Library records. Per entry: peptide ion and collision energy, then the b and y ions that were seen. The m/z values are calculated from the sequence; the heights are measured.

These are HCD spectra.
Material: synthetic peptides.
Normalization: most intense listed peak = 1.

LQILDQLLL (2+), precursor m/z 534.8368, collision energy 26
132.102(1.000) (y1)
245.186(0.225) (y2)
355.234(0.562) (b3)
711.404(0.211) (b6)
824.488(0.808) (b7)
937.572(0.703) (b8)
955.582(0.811) (y8)

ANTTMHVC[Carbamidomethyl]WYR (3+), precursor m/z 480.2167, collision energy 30
175.119(0.193) (y1)
186.087(0.310) (b2)
287.135(0.034) (b3)
338.182(0.188) (y2)
342.650(0.038) (y4(2+))
392.184(0.047) (y5(2+))
460.713(0.788) (y6(2+))
524.262(0.300) (y3)
526.234(0.461) (y7(2+))
576.758(0.286) (y8(2+))
627.281(0.450) (y9(2+))
632.766(0.102) (b10(2+))
684.292(1.000) (y4)
684.303(1.000) (y10(2+))
783.361(0.768) (y5)
920.420(0.421) (y6)
1051.460(0.169) (y7)
1152.508(0.039) (y8)

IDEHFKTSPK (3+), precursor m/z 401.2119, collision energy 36
147.113(0.260) (y1)
229.118(0.045) (b2)
244.166(1.000) (y2)
331.198(0.278) (y3)
422.737(0.473) (y7(2+))
432.245(0.257) (y4)
487.259(0.049) (y8(2+))
544.772(0.126) (y9(2+))
560.340(0.290) (y5)
707.409(0.538) (y6)
844.468(0.100) (y7)